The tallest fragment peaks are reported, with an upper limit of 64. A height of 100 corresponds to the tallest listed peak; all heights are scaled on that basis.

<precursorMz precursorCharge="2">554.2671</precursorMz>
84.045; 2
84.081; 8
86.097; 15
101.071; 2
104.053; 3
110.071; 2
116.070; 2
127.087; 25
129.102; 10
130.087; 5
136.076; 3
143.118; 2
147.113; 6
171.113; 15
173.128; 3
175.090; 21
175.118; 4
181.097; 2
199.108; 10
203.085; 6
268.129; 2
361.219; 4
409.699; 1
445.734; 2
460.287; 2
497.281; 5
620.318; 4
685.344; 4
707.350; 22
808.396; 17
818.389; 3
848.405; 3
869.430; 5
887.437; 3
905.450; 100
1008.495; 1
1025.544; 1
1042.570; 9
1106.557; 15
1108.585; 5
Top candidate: AMPTSC[Carbamidomethyl]VSVR [secure]
Molecular formula: C44H78N14O15S2 | Calculated mass: 1106.5213 Da | Precursor mass error: -1.4 ppm | Protein match: UMOD/GP2/OIT3-like D8C domain-containing protein (NEMVEDRAFT_v1g239786, A7RPI5) | Protein's organism: Nematostella vectensis | Precursor neutral mass: 1106.520 Da
Matched peaks: imm M at 104.053 | internal PT-CO at 171.113 | a2 at 175.090 | y1 at 175.118 | internal PT-H2O at 181.097 | internal PT at 199.108 | b2 at 203.085 | y3 at 361.219 | y4 at 460.287 | y5 at 620.318 | y6 at 707.350 | y7 at 808.396 | y8-H2O at 887.437 | y8 at 905.450

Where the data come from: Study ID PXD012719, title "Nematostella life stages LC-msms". The sample material stems from Nematostella vectensis. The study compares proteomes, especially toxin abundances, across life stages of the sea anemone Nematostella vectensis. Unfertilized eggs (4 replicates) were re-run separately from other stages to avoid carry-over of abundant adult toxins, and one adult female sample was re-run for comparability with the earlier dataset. Enzyme: trypsin. Mass spectrometer used: Q Exactive. Where isotope peaks gave a fragment's charge, it was converted to its singly charged m/z.